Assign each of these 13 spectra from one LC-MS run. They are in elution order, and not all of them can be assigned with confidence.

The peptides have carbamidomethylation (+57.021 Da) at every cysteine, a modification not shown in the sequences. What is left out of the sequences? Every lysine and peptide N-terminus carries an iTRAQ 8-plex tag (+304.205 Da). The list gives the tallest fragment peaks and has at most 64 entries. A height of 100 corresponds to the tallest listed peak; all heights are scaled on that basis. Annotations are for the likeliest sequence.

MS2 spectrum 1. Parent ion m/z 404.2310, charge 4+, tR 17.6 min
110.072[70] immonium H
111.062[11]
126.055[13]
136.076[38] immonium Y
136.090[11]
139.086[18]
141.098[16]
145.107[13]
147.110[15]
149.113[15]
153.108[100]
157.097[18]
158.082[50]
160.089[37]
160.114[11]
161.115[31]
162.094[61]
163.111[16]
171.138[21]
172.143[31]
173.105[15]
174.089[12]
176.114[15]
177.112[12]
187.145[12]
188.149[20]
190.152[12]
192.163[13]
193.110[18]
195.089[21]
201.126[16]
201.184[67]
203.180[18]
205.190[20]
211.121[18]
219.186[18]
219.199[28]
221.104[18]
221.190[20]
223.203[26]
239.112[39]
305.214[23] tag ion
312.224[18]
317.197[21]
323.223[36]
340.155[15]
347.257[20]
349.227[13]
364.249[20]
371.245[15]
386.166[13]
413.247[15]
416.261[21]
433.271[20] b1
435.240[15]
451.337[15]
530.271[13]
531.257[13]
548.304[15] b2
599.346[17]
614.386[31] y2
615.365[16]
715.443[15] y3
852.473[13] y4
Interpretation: QDITHTYK
Assignment confidence: high
PTMs: only the fixed ones; Matched intensity: 16%; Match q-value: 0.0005; Species: Felis catus

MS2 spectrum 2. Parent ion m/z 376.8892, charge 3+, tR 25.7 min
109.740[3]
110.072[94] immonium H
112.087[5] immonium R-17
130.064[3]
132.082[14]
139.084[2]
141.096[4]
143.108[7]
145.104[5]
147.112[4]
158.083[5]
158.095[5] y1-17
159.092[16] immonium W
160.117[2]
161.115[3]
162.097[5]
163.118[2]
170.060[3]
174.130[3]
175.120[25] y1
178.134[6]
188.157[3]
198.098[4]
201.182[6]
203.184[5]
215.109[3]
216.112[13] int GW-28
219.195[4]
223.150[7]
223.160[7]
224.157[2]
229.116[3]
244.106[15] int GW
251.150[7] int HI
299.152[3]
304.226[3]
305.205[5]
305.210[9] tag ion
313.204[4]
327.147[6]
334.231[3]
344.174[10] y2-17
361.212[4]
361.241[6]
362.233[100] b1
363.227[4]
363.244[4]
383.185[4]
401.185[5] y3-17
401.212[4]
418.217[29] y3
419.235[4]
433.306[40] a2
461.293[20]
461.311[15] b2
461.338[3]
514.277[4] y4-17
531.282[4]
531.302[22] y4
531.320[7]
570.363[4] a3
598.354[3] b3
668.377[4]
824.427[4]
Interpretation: GVHIGWR
Assignment confidence: high
PTMs: only the fixed ones; Matched intensity: 67%; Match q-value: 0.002; Species: Felis catus

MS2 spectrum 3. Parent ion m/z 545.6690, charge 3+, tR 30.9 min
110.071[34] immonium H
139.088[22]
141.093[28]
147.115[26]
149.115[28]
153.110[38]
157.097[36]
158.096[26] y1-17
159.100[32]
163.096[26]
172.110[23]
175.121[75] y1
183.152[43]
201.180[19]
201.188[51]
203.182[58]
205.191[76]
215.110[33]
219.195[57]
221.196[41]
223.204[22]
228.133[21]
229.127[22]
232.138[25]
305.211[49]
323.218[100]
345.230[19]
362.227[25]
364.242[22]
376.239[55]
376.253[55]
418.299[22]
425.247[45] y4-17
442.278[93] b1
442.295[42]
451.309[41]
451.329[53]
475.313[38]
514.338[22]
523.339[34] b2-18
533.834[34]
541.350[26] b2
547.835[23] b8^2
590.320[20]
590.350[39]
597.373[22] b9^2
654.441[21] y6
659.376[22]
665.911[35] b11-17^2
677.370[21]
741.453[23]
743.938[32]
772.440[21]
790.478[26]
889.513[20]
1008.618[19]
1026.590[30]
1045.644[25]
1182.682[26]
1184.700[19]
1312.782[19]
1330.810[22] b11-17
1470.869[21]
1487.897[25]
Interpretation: HVGALAQLVGPLR
Assignment confidence: moderate

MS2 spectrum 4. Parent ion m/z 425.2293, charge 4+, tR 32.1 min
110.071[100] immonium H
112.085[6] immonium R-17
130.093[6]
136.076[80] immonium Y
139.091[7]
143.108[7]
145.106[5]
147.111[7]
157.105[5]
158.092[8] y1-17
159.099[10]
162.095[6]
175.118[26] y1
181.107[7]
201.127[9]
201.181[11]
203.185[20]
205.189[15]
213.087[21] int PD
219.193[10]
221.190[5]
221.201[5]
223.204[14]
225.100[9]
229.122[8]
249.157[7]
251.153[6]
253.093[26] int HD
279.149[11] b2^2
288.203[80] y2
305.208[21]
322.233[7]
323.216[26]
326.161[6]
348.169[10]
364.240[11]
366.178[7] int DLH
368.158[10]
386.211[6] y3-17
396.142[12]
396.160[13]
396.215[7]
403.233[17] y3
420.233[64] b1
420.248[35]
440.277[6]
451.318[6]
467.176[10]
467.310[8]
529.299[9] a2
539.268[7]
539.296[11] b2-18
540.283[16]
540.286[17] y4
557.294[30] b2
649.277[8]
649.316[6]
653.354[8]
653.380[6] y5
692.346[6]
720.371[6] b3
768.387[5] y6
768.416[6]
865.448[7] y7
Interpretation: DHYLPDLHDLR
Assignment confidence: very high
PTMs: only the fixed ones; Matched intensity: 56%; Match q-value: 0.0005; Species: Felis catus

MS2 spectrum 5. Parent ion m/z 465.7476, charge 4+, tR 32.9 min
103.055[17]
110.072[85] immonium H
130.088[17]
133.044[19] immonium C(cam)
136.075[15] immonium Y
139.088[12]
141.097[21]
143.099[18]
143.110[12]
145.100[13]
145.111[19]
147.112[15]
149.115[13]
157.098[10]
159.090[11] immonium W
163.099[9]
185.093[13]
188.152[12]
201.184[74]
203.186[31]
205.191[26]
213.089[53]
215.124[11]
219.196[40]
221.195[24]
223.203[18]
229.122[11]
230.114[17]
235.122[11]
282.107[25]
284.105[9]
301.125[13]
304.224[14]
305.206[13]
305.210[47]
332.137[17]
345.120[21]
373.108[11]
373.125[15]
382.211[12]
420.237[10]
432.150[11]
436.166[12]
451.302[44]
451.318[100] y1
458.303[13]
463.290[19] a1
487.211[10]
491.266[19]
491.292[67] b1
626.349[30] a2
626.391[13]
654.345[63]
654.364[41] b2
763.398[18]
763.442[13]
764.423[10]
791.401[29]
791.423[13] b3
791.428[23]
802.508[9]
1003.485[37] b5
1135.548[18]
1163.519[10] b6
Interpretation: WYHPDCFVK
Assignment confidence: very high
PTMs: only the fixed ones; Matched intensity: 30%; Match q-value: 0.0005; Species: Felis catus

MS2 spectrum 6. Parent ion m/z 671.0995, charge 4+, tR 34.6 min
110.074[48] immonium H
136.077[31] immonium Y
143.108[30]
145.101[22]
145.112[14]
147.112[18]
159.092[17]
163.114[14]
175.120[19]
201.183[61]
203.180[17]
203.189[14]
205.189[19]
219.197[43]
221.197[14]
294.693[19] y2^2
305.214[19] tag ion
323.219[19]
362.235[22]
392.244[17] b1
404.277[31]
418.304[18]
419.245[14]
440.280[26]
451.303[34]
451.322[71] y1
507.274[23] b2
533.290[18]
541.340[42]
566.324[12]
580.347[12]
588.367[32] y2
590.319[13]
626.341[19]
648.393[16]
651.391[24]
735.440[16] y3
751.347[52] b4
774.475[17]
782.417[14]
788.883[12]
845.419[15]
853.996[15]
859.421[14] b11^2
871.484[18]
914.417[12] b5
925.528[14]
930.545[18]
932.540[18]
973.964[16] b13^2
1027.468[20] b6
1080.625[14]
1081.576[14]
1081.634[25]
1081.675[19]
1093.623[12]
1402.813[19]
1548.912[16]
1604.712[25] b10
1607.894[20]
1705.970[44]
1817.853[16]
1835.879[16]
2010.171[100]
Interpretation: SDEDYLYREELTQFHK
Assignment confidence: very high
PTMs: only the fixed ones; Matched intensity: 28%; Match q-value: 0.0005; Species: Felis catus

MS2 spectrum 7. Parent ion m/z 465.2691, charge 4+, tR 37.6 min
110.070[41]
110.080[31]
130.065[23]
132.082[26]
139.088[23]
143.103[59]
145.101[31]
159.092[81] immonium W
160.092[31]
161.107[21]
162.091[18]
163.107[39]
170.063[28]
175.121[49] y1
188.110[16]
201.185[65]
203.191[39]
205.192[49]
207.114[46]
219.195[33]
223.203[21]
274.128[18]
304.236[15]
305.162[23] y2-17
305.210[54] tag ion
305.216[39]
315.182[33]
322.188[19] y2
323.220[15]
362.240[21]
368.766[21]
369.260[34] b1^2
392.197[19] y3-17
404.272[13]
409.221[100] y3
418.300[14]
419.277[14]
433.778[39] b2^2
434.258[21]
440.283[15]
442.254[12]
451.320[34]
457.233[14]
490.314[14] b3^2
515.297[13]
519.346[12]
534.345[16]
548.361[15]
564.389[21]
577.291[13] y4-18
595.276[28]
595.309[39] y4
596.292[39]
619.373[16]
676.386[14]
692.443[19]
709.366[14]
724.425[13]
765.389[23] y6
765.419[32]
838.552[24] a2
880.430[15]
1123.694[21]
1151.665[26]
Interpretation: KELNGLWSFR
Assignment confidence: high
PTMs: only the fixed ones; Matched intensity: 30%; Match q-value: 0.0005; Species: Felis catus

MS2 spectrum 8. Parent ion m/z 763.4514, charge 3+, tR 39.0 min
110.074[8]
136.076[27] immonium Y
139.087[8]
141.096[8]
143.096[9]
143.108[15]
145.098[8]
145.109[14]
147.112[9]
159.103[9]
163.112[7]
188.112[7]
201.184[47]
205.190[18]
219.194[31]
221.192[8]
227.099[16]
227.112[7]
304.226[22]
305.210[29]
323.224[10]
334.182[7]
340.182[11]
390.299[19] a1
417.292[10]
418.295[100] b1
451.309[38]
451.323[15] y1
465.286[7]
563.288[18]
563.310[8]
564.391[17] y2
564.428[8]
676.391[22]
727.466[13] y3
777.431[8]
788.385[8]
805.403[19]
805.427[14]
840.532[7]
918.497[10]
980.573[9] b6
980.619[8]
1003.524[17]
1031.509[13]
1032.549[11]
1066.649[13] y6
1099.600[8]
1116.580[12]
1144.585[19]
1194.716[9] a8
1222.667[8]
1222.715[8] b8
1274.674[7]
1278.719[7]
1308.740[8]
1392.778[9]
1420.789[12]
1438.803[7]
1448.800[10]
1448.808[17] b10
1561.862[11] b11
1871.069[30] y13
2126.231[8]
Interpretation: LPPRPDLEPELYLK
Assignment confidence: very high
PTMs: only the fixed ones; Matched intensity: 31%; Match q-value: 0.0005; Species: Felis catus

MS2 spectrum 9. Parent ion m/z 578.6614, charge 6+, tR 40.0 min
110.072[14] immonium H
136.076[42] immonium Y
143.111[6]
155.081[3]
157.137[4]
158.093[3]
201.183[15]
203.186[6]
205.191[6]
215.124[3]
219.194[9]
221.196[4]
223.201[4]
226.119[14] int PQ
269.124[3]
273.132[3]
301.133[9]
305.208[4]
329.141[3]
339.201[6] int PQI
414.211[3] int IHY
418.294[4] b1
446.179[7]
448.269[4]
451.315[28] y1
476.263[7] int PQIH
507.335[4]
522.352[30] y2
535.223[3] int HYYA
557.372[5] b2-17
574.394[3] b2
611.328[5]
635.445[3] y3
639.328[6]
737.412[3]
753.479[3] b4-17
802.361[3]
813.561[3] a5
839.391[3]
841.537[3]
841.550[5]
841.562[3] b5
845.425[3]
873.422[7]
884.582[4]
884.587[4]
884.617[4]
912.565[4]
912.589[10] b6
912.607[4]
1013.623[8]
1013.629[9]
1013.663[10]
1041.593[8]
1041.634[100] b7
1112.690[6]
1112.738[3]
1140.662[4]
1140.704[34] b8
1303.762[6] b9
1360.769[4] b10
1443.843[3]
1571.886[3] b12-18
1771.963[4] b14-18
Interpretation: LRPVAAEVYGTQAEPQIHYYAVAIAK
Assignment confidence: high
PTMs: only the fixed ones; Matched intensity: 61%; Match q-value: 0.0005; Species: Felis catus

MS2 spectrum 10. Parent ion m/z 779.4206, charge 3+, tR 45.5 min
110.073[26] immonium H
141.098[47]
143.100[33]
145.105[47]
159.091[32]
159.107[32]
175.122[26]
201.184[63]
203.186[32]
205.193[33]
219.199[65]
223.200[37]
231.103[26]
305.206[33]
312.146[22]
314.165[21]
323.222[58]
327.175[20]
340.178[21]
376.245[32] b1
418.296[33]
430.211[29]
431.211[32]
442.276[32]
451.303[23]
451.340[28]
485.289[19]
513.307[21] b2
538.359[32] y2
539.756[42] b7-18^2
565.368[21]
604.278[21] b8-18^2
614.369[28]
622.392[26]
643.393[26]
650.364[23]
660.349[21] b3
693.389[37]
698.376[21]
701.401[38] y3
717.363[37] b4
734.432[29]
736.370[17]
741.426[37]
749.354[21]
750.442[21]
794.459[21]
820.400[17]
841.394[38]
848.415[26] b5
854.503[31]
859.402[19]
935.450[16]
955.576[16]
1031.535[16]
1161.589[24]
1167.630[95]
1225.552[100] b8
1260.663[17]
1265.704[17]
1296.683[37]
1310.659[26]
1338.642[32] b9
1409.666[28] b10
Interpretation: AHM[+15.9949]GMFTELAILYSK
Assignment confidence: high
PTMs: oxidation on M3; Matched intensity: 23%; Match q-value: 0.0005

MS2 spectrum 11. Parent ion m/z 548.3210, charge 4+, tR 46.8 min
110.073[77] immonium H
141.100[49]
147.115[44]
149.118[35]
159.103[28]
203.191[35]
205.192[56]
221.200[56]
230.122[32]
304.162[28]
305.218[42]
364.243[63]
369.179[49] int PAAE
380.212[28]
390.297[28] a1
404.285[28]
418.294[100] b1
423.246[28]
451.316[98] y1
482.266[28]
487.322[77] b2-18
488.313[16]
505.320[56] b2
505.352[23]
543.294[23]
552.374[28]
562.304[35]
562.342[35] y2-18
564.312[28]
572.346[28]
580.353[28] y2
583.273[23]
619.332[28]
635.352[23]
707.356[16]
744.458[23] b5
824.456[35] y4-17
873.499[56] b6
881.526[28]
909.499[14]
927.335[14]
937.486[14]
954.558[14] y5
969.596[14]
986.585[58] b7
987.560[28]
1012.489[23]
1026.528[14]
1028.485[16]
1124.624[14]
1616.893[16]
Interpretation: LSPAAELHLIFNEK
Assignment confidence: very high
PTMs: only the fixed ones; Matched intensity: 41%; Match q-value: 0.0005; Species: Felis catus

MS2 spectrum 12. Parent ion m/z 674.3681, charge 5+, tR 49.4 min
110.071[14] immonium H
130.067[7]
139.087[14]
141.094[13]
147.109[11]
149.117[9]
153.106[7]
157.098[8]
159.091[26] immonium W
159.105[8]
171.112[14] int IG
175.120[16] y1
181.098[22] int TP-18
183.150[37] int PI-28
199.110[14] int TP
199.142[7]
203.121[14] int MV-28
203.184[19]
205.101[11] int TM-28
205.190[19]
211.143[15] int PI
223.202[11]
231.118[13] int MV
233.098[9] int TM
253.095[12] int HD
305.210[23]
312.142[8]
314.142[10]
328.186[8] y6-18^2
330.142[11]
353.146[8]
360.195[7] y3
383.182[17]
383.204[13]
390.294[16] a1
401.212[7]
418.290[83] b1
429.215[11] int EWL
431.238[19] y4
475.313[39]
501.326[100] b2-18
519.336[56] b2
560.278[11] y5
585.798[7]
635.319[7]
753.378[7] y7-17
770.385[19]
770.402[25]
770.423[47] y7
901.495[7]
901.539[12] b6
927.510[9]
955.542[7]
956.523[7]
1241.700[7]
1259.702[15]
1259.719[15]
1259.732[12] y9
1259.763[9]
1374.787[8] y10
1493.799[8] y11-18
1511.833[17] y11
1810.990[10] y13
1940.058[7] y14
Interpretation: LTPIGDPTMVVEWLHDGKPLEAANR
Assignment confidence: very high
PTMs: only the fixed ones; Matched intensity: 62%; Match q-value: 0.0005; Species: Felis catus

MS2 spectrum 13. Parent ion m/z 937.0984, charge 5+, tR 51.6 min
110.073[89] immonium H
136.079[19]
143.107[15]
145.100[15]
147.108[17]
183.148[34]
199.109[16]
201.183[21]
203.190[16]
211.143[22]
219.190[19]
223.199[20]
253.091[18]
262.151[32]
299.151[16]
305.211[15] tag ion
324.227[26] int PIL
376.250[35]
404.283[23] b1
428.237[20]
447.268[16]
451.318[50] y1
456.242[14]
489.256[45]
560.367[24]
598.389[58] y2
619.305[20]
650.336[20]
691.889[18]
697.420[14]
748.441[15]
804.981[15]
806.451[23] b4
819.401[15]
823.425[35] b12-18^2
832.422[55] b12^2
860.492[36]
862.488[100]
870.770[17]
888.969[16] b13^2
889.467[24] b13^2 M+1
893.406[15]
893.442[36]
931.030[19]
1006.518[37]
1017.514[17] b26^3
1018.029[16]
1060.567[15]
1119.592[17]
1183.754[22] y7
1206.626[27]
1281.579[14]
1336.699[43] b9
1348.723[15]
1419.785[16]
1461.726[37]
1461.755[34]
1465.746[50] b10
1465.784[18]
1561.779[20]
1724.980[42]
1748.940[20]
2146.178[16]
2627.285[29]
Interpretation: VMDRPGNYVEPTIVTGLAHDASIAHTETFAPILYVFK
Assignment confidence: high
PTMs: only the fixed ones; Matched intensity: 32%; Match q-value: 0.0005; Species: Felis catus

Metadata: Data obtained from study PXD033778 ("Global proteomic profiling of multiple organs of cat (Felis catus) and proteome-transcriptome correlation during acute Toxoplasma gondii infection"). Sample origin: Felis catus. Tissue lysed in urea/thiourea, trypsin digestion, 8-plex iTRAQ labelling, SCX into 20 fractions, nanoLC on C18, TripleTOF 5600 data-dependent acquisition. Experimental condition: time: 7 days post-infection. Digestion enzyme: trypsin. Source instrument: TripleTOF 5600.